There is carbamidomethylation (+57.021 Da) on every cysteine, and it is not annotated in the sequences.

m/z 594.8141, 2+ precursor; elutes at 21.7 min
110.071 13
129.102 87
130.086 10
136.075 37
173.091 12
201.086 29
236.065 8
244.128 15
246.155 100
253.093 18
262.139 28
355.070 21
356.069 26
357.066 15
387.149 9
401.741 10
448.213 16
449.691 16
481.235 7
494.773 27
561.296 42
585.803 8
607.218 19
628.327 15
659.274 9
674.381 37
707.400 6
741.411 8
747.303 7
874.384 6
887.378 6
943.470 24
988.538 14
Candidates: {"AEADKLLSDAR": "99%"}
Chemical formula: C49H85N15O19
Precursor mass error: -0.8 ppm
Bonds covered: 6 of 10
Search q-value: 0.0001
Protein: Cell wall synthesis protein Wag31 (wag31, A0R006)
Protein positions: 133-143
Measured neutral mass: 1187.614 Da
Residues the ladder does not order: A1-E2, A3-D4, S8-D9, A10-R11
Annotation:
- 246.155: y2 +AR
- 448.213: y4 +SD
- 561.296: y5 +L
- 674.381: y6 +L
- 401.741: y7^2 +K
- 988.538: y9 +AD
- 494.773: y9^2
- 201.086: b2 +AE
- 387.149: b4 +AD
- 628.327: b6 +KL
- 741.411: b7 +L
- 943.470: b9 +SD
- 173.091: a2
- 244.128: a3
- 585.803: precursor-H2O^2

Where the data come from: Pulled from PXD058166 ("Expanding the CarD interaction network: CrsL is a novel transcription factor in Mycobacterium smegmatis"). The origin of the sample is Mycolicibacterium smegmatis. The digesting enzyme was trypsin. Spectra were recorded on Orbitrap Fusion Lumos using HCD fragmentation.